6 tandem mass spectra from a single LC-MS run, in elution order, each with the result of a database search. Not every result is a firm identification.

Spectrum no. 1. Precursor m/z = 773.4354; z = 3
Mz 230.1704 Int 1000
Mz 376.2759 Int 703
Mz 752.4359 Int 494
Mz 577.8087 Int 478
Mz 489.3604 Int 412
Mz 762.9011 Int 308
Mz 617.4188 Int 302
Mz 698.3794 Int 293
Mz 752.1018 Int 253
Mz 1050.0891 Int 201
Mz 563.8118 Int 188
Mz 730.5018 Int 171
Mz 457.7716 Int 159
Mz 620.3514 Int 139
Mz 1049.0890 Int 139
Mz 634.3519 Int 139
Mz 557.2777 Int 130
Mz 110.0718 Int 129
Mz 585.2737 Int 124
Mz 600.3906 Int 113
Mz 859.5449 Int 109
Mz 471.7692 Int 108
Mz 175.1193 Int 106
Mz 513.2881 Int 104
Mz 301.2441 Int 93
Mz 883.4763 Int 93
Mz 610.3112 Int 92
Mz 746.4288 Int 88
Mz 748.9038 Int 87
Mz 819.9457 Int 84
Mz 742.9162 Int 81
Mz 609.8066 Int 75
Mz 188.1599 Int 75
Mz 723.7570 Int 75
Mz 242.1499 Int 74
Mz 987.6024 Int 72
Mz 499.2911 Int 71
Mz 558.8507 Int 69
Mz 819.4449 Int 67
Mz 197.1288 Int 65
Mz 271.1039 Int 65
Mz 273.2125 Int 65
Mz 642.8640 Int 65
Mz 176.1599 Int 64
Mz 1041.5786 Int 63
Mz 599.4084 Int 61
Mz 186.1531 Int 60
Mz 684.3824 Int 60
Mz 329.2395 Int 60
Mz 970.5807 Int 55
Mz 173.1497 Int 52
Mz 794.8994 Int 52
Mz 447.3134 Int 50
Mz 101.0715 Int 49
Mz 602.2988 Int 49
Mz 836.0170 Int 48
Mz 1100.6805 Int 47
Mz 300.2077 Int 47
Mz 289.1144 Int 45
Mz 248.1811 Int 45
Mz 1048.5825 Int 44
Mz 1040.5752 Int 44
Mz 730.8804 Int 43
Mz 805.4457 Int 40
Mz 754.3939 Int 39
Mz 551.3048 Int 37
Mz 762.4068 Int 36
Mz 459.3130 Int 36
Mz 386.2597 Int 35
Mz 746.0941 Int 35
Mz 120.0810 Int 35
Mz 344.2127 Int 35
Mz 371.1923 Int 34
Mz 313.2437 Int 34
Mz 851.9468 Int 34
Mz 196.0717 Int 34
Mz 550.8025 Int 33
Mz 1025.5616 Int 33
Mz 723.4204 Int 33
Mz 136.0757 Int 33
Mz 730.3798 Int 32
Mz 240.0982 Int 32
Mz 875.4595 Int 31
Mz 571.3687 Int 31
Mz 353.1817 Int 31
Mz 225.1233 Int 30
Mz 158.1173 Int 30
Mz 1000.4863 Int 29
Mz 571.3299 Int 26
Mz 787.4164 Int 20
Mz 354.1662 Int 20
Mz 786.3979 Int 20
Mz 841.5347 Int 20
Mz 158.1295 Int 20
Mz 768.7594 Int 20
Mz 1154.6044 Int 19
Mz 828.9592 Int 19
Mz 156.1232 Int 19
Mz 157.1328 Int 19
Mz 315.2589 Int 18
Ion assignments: 230.1704 -> tag ion, 376.2759 -> y1, 752.4359 -> prec-CH4SO 3+ isotope, 489.3604 -> y2, 617.4188 -> y3, 752.1018 -> prec-CH4SO 3+, 730.5018 -> y4, 557.2777 -> a3, 585.2737 -> b3, 600.3906 -> y3-NH3, 859.5449 -> y5, 471.7692 -> b4 2+, 610.3112 -> b6 2+ isotope, 609.8066 -> b6 2+, 987.6024 -> y6, 599.4084 -> y3-H2O, 970.5807 -> y6-NH3, 794.8994 -> b9 2+, 101.0715 -> immonium Q, 1100.6805 -> y7, 730.8804 -> b8 2+ isotope, 371.1923 -> internal ELQ, 1025.5616 -> b5-CH4SO, 730.3798 -> b8 2+, 353.1817 -> internal ELQ-H2O, 841.5347 -> y5-H2O, 1154.6044 -> b6-CH4SO
Match: [TMT6plex]-D[Dehydrated]EEK[TMT6plex]M[Oxidation]ELQEIQLK[TMT6plex] (weak, 40%); else [TMT6plex]-D[Dehydrated]EEK[TMT6plex]M[Oxidation]EIQEIQLK[TMT6plex] (weak, 40%); else [TMT6plex]-DE[Dehydrated]EK[TMT6plex]M[Oxidation]ELQEIQLK[TMT6plex] (very weak, 5%); else [TMT6plex]-DEE[Dehydrated]K[TMT6plex]M[Oxidation]ELQEIQLK[TMT6plex] (very weak, 5%)

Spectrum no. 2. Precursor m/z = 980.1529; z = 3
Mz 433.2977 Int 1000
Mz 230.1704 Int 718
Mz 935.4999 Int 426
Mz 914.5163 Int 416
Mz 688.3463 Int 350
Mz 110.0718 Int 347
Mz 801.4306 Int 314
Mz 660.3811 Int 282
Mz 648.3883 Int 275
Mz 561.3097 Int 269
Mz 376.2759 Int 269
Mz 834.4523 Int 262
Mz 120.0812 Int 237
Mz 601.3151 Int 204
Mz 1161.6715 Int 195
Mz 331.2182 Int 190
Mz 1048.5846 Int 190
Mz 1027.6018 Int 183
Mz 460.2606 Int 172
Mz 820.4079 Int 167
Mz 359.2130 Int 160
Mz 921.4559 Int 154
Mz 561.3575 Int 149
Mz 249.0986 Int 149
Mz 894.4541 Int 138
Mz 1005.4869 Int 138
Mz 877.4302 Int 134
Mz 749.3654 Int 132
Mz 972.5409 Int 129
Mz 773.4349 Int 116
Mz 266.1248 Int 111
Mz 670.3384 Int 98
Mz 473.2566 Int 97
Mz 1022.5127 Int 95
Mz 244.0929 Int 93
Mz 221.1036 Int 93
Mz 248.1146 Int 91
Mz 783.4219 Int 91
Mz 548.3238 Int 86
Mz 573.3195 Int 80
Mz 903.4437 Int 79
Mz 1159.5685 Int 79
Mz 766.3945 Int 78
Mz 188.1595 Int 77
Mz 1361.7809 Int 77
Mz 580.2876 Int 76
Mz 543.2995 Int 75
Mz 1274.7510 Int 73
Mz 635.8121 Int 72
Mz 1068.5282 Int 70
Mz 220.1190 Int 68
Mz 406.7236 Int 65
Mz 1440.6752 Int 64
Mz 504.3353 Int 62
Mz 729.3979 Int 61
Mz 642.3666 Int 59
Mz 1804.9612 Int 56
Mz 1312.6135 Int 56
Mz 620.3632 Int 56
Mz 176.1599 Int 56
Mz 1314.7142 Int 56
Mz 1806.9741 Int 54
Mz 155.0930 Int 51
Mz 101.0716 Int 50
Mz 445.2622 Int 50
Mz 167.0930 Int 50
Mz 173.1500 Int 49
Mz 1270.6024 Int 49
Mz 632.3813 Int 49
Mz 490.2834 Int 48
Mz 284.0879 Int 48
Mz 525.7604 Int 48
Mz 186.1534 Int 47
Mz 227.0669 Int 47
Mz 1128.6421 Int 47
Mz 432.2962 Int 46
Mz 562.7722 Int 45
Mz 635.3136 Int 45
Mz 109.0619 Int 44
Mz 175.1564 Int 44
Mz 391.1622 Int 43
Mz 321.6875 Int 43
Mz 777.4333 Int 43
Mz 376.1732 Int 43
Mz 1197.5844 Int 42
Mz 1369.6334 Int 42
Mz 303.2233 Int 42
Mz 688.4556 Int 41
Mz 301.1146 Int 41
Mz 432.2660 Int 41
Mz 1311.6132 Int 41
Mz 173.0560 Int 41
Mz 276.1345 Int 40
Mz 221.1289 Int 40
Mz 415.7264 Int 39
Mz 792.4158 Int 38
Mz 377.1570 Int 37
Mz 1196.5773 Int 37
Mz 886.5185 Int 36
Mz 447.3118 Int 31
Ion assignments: 433.2977 -> y2, 230.1704 -> tag ion, 110.0718 -> immonium H, 660.3811 -> b4, 561.3097 -> b3, 376.2759 -> y1, 120.0812 -> immonium F, 331.2182 -> b1, 460.2606 -> b2, 820.4079 -> b5, 921.4559 -> b6, 894.4541 -> y5, 1005.4869 -> y6-NH3, 877.4302 -> y5-NH3, 749.3654 -> y4-NH3, 1022.5127 -> y6, 244.0929 -> internal DGA, 548.3238 -> y3, 903.4437 -> b6-H2O, 1159.5685 -> y7, 766.3945 -> y4, 580.2876 -> y7 2+, 543.2995 -> b3-H2O, 1068.5282 -> b7, 642.3666 -> b4-H2O, 1312.6135 -> b9 isotope, 101.0716 -> immonium Q, 1270.6024 -> y8-NH3, 632.3813 -> a4, 635.3136 -> y8-H2O 2+, 391.1622 -> internal FQD, 1197.5844 -> b8 isotope, 303.2233 -> a1, 301.1146 -> internal QDG, 432.2660 -> a2, 1311.6132 -> b9, 792.4158 -> a5, 1196.5773 -> b8
Match: [TMT6plex]-TETVC[Carbamidomethyl]TFQDGALVQHQQW[Dioxidation]DGK[TMT6plex] (strong, 90%)
Formula: C121[13C]8H198N32[15N]2O42S
Backbone bonds with an ion: 16 of 20

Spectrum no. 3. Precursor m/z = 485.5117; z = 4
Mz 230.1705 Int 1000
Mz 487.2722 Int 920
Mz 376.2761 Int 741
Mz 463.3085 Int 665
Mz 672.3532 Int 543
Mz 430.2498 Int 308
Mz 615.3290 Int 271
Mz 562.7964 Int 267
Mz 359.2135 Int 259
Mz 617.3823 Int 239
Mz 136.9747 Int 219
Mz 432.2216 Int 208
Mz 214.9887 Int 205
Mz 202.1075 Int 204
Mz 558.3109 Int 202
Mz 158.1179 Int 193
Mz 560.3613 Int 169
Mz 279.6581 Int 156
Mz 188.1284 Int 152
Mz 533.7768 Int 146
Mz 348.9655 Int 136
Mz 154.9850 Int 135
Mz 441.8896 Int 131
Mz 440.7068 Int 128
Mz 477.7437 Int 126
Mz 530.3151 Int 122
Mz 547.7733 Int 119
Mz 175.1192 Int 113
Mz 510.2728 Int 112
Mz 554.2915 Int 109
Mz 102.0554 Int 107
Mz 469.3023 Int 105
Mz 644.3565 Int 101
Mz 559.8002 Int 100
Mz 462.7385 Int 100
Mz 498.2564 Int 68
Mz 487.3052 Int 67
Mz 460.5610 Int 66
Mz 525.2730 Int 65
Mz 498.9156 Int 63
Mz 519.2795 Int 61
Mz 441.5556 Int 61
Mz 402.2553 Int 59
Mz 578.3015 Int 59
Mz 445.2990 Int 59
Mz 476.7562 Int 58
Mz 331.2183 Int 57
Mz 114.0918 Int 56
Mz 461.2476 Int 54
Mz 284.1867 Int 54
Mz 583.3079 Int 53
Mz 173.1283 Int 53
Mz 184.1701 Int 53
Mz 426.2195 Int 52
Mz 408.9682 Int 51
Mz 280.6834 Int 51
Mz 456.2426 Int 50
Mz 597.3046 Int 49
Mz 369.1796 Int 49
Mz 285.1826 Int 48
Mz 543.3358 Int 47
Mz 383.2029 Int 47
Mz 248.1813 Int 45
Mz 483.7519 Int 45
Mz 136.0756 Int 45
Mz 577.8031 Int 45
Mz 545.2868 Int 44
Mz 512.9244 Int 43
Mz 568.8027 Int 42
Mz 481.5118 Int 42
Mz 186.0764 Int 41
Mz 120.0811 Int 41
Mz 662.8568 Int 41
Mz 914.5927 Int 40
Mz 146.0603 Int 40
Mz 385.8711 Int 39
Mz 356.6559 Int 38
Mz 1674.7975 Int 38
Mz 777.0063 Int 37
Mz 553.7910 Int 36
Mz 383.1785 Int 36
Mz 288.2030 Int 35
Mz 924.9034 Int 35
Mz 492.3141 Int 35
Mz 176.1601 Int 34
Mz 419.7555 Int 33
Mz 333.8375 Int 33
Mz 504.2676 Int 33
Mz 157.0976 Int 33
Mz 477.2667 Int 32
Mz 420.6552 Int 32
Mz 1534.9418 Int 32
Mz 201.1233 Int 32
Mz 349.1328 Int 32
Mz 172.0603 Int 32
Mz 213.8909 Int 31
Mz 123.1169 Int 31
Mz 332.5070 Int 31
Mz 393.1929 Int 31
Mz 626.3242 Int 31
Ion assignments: 230.1705 -> tag ion, 487.2722 -> b3, 376.2761 -> y1, 463.3085 -> y2, 672.3532 -> b6, 430.2498 -> b2, 615.3290 -> b5, 359.2135 -> b1, 617.3823 -> y4, 558.3109 -> b4, 560.3613 -> y3, 477.7437 -> y7 2+, 530.3151 -> a4, 102.0554 -> immonium E, 644.3565 -> a6, 402.2553 -> a2, 578.3015 -> y9 2+ isotope, 445.2990 -> y2-H2O, 331.2183 -> a1, 173.1283 -> internal LS-CO, 280.6834 -> y3 2+, 543.3358 -> y3-NH3, 577.8031 -> y9 2+, 662.8568 -> y11 2+, 201.1233 -> internal LS
Match: [TMT6plex]-EAGAGGLSIAVEGPSK[TMT6plex] plus a calcium ion in place of two protons (+37.947 Da), site not determined (strong, 90%)

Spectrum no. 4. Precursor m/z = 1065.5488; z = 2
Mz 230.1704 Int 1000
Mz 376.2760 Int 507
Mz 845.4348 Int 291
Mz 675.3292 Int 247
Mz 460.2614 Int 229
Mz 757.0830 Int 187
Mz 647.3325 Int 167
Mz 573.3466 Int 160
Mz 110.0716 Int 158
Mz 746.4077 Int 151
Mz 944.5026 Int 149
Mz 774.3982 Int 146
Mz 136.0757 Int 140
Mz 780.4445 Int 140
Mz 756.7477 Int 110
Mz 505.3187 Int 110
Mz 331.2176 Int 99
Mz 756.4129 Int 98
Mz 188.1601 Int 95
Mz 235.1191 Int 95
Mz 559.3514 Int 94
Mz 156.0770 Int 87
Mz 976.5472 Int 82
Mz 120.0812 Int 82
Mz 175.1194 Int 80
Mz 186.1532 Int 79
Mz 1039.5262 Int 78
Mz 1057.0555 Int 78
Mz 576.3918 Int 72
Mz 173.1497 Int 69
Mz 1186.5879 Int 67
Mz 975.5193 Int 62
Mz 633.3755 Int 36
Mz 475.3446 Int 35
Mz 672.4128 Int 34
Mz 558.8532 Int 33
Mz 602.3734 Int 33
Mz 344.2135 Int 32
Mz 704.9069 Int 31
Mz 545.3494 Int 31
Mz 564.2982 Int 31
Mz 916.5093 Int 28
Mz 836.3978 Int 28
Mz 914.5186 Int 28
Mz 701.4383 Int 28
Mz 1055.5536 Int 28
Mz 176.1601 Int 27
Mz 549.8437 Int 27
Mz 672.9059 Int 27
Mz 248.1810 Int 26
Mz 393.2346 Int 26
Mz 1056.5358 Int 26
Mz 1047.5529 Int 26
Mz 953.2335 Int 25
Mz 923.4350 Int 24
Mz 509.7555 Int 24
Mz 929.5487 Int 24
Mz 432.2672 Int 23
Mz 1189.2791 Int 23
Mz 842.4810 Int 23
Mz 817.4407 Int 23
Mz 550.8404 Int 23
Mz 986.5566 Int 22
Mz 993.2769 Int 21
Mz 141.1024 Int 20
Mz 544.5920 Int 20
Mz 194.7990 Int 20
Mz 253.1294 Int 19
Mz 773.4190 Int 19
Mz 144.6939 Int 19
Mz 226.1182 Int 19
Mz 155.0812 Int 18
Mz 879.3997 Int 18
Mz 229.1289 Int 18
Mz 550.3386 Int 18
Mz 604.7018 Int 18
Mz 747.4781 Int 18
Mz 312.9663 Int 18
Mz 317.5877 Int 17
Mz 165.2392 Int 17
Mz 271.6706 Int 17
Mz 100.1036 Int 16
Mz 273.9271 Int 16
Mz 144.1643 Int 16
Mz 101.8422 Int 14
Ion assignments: 230.1704 -> tag ion, 376.2760 -> y1, 845.4348 -> b6, 675.3292 -> b4, 647.3325 -> a4, 746.4077 -> a5, 944.5026 -> b7, 774.3982 -> b5, 136.0757 -> immonium Y, 780.4445 -> y4, 505.3187 -> y2, 120.0812 -> immonium F, 1039.5262 -> y7, 1186.5879 -> y8, 633.3755 -> y3, 916.5093 -> a7, 393.2346 -> b1, 1056.5358 -> prec-H2O 2+, 817.4407 -> a6
Match: [TMT6plex]-YD[Dehydrated]GQVAVFGSDFQEK[TMT6plex] (strong, 85%)
Formula: C92[13C]8H146N20[15N]2O29
Backbone bonds with an ion: 10 of 14

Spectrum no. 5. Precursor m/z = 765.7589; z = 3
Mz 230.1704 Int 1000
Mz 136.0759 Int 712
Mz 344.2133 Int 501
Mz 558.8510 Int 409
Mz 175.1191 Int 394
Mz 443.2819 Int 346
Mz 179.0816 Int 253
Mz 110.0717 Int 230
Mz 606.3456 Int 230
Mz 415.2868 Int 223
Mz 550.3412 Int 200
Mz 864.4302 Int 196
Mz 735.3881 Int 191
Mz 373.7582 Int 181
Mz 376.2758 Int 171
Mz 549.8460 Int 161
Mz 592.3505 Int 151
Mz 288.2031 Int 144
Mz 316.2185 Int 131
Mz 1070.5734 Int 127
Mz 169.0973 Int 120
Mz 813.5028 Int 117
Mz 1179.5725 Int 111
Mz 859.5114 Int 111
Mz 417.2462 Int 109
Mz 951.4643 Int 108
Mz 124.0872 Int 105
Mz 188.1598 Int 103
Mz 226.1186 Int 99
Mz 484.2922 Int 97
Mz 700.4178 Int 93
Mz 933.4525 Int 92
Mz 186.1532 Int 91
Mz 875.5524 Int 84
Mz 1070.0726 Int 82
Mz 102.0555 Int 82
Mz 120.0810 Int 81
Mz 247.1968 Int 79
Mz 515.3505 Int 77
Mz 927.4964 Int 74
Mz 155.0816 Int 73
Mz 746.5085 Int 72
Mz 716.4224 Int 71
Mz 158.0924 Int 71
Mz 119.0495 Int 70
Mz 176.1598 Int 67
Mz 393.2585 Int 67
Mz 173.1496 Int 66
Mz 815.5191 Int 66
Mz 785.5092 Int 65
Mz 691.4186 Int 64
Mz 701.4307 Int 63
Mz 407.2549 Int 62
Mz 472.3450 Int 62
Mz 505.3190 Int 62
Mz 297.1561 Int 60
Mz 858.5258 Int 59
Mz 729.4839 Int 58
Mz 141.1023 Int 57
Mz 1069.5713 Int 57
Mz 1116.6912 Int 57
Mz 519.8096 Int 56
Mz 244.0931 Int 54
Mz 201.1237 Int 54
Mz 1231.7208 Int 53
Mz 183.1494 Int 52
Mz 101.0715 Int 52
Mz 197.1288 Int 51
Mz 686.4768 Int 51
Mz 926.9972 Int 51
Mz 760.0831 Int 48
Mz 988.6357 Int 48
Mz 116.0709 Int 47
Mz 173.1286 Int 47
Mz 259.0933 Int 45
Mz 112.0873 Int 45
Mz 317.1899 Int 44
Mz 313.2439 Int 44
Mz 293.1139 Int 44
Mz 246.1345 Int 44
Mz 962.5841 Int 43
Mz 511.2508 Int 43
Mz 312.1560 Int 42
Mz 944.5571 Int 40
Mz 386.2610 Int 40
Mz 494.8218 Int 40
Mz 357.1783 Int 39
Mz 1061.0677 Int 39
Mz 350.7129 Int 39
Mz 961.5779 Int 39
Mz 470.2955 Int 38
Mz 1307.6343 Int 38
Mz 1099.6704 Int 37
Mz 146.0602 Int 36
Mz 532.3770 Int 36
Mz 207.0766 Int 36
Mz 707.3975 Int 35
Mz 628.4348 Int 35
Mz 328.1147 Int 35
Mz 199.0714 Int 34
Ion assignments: 230.1704 -> tag ion, 136.0759 -> immonium Y, 344.2133 -> b1, 558.8510 -> y7 2+, 175.1191 -> y1, 550.3412 -> y7-NH3 2+, 864.4302 -> b5, 373.7582 -> y4 2+, 549.8460 -> y7-H2O 2+, 316.2185 -> a1, 1179.5725 -> b8, 951.4643 -> b6, 933.4525 -> b6-H2O, 875.5524 -> y5, 102.0555 -> immonium E, 515.3505 -> y2-NH3, 746.5085 -> y4, 716.4224 -> y10 2+, 158.0924 -> y1-NH3, 858.5258 -> y5-NH3, 729.4839 -> y4-NH3, 1116.6912 -> y7, 1231.7208 -> y8, 101.0715 -> immonium Q, 760.0831 -> prec-NH3 3+, 988.6357 -> y6, 112.0873 -> immonium R-NH3, 494.8218 -> y6 2+, 357.1783 -> internal LDQ, 1307.6343 -> b9, 1099.6704 -> y7-NH3, 532.3770 -> y2, 628.4348 -> y3-NH3
Match: [TMT6plex]-NAYE[Methyl]E[Methyl]SLDQLETLK[TMT6plex]R (strong, 85%)
Formula: C95[13C]8H169N23[15N]2O33
Backbone bonds with an ion: 10 of 14

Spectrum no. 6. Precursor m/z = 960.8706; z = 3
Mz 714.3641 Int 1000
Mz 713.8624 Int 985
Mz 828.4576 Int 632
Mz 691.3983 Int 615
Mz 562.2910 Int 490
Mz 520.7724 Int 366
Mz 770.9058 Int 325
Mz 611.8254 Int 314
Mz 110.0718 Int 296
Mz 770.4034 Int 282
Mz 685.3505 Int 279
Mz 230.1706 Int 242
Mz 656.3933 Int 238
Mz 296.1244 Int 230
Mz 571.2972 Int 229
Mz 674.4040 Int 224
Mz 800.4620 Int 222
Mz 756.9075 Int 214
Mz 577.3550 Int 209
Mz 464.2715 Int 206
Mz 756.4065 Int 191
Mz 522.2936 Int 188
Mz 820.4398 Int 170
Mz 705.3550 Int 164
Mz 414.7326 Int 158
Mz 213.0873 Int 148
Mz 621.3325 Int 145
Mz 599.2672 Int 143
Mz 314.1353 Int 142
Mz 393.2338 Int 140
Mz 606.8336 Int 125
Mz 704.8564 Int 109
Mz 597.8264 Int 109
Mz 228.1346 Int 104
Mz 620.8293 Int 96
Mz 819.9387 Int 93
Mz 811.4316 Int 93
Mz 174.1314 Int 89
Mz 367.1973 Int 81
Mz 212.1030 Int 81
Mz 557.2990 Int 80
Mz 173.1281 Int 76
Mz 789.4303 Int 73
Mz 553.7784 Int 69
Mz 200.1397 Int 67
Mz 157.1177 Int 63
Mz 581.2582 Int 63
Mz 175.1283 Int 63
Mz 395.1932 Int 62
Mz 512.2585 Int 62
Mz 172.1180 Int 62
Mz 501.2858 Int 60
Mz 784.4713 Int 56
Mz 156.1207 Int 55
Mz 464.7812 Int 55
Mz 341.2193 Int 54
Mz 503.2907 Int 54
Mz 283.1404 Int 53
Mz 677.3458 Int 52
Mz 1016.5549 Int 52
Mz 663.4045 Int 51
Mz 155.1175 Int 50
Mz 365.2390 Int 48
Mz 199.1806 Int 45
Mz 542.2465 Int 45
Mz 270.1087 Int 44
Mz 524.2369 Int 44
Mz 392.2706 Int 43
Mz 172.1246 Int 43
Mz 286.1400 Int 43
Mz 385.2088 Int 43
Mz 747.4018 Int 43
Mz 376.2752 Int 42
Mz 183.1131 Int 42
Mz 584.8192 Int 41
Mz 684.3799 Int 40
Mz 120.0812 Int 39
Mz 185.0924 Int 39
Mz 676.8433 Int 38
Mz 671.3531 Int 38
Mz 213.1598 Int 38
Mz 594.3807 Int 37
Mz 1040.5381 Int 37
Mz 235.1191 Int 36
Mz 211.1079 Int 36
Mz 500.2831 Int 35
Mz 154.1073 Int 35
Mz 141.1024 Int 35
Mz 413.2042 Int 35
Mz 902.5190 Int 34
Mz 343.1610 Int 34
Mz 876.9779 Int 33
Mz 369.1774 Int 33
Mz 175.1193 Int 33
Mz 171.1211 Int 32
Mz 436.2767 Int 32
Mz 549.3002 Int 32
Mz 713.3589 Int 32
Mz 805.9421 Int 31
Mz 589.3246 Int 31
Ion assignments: 714.3641 -> b11 2+ isotope, 713.8624 -> b11 2+, 828.4576 -> b5, 691.3983 -> b4, 562.2910 -> b8-H2O 2+, 520.7724 -> b7 2+, 770.9058 -> b12 2+ isotope, 611.8254 -> b9-H2O 2+, 110.0718 -> immonium H, 770.4034 -> b12 2+, 685.3505 -> b10 2+, 230.1706 -> tag ion, 656.3933 -> y4-H2O, 296.1244 -> internal PDT-H2O, 571.2972 -> b8 2+, 674.4040 -> y4, 800.4620 -> a5, 577.3550 -> b3, 464.2715 -> b2, 820.4398 -> b13 2+ isotope, 705.3550 -> b11-NH3 2+, 414.7326 -> b5 2+, 213.0873 -> internal PD, 621.3325 -> b9 2+ isotope, 599.2672 -> internal PDTVEG, 314.1353 -> internal PDT, 393.2338 -> b1, 704.8564 -> b11-H2O 2+, 228.1346 -> internal LN, 620.8293 -> b9 2+, 819.9387 -> b13 2+, 811.4316 -> b5-NH3, 789.4303 -> y5, 200.1397 -> internal LN-CO, 512.2585 -> b7-NH3 2+, 341.2193 -> internal LIN, 677.3458 -> b10-NH3 2+ isotope, 1016.5549 -> y7, 663.4045 -> a4, 365.2390 -> a1, 542.2465 -> internal PDTVE, 286.1400 -> internal VEG, 376.2752 -> y1, 185.0924 -> internal PD-CO, 676.8433 -> b10-NH3 2+, 213.1598 -> internal LV, 1040.5381 -> b7, 235.1191 -> internal HP, 413.2042 -> internal PDTV, 902.5190 -> y6, 343.1610 -> internal NID, 436.2767 -> a2
Match: [TMT6plex]-YALNHPDTVEGLVLINIDP[Oxidation]NAK[TMT6plex] (moderate, 75%)

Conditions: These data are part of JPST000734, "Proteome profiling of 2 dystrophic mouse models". Species sampled: Mus musculus. The protease here was trypsin. The instrument was Q Exactive, and the fragmentation method was HCD.